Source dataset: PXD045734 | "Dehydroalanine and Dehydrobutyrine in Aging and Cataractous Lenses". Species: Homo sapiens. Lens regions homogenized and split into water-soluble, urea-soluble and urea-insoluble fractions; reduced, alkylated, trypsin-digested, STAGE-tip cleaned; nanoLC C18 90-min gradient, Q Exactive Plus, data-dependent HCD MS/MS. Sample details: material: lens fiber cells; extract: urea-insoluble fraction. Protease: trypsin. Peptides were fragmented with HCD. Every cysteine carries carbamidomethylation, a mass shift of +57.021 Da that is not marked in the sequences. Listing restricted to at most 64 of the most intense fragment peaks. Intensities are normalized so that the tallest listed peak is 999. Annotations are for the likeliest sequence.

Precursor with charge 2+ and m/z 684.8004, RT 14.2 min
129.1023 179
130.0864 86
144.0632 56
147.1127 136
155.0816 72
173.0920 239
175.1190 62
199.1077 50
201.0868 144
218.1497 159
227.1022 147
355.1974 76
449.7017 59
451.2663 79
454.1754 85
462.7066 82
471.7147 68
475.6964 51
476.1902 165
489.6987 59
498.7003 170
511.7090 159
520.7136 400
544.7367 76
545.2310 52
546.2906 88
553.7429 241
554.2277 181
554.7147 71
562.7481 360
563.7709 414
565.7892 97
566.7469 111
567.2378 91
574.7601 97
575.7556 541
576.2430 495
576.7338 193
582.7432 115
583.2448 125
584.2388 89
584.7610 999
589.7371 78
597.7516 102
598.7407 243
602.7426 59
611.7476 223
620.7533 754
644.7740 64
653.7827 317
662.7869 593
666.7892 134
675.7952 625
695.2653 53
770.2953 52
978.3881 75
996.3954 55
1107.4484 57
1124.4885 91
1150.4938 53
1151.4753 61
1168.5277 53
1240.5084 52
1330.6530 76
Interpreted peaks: 147.1127 is y1, 218.1497 is y2, 546.2906 is y6, 471.7147 is y9^2, 584.7610 is y11^2, 201.0868 is b2, 476.1902 is b9^2, 511.7090 is b10^2, 611.7476 is b12^2, 129.1023 is y1-H2O, 130.0864 is y1-NH3, 695.2653 is y7-H2O, 462.7066 is y9-H2O^2, 575.7556 is y11-H2O^2, 576.2430 is y11-NH3^2, 602.7426 is b12-H2O^2, 173.0920 is a2, 675.7952 is precursor-H2O^2, 199.1077 is int. EP-CO, 227.1022 is int. EP, 355.1974 is int. PEK
Possible peptides: {"AEPEKTEGAAEAK with a calcium ion in place of two protons (+37.947 Da) (unlocalised)": "fairly high"}
Protein match: Brain acid soluble protein 1 (BASP1, P80723) | Protein positions: 85-97